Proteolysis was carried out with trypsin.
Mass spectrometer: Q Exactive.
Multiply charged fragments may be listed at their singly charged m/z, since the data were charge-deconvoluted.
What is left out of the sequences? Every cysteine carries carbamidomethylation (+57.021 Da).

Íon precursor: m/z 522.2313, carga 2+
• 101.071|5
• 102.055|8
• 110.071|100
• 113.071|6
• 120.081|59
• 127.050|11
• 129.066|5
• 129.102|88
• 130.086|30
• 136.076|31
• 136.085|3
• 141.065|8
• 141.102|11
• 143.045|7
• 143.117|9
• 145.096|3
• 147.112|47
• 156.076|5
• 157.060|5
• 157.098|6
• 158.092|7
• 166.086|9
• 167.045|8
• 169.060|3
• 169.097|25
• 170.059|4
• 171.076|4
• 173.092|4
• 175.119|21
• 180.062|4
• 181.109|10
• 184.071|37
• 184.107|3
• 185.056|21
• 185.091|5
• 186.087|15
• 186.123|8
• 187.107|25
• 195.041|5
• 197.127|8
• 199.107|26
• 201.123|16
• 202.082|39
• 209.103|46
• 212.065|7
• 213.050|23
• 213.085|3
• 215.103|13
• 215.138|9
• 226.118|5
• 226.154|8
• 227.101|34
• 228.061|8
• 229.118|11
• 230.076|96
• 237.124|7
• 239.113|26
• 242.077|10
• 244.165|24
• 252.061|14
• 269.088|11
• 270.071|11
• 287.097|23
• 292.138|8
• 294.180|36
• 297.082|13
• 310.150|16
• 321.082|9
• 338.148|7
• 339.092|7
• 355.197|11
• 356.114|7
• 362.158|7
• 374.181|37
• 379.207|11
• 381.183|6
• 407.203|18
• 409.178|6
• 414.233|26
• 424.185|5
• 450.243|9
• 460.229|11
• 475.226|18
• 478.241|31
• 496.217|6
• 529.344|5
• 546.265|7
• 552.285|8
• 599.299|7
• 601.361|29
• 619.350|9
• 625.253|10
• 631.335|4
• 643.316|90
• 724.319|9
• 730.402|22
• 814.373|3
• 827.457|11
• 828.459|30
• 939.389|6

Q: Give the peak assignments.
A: 166.086 -> y1 +F | 237.124 -> y2 +A | 374.181 -> y3 +H | 475.226 -> y4 +T | 546.265 -> y5 +A | 643.316 -> y6 +P | 814.373 -> y8 +GN | 230.076 -> b2 +ND | 287.097 -> b3 +G | 212.065 -> b2-H2O | 213.050 -> b2-NH3 | 269.088 -> b3-H2O | 270.071 -> b3-NH3 | 202.082 -> a2 | 292.138 -> ATH-H2O internal | 310.150 -> ATH internal | 407.203 -> PATH internal | 478.241 -> PATHA internal | 110.071 -> H immonium | 120.081 -> F immonium

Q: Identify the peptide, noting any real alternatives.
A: NDGNPATHAF (confidence 0.99)

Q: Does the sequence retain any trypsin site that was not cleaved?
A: None present.

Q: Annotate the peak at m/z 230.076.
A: What appears at m/z 230.076 is b2, namely the first 2 residues (ND), charge 1+.

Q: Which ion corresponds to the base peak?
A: You are looking at H immonium at m/z 110.071, which corresponds to the immonium ion of histidine.